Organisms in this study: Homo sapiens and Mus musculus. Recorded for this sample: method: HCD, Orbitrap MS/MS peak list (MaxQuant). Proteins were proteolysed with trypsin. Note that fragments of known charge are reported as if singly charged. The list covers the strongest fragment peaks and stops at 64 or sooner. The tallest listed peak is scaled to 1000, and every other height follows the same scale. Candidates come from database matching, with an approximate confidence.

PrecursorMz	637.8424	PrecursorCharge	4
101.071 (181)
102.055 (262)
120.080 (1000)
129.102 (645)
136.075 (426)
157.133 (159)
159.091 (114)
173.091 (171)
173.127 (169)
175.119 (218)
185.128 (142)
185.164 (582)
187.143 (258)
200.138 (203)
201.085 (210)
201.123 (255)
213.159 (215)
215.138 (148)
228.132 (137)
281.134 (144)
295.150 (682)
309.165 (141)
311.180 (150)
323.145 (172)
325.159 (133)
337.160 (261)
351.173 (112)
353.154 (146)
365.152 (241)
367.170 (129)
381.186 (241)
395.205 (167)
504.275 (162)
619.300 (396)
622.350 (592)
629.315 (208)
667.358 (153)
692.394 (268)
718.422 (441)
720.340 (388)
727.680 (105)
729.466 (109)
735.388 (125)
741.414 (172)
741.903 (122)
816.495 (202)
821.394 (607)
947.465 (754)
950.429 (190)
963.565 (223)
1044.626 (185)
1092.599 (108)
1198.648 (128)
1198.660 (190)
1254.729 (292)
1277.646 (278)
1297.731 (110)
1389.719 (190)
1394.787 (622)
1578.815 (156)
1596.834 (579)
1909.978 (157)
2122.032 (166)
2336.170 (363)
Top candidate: VITIM[+15.9949]QNPRQYKIPDWFLNR (confidence 90%)
Calculated monoisotopic mass: 2547.3420 Da
Matched intensity: 25%
Bonds covered: 6 of 19
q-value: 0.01
Order not fixed by the main ion series: V1-I2, T3-I4, M5-I13, P14-D15, F17-N19
Ions assigned: [(101.071, "imm. Q"), (120.080, "imm. F"), (136.075, "imm. Y"), (159.091, "imm. W"), (175.119, "y1"), (185.164, "a2"), (213.159, "b2"), (667.358, "b16+++"), (735.388, "y5"), (947.465, "y7"), (2122.032, "y16"), (2336.170, "y18")]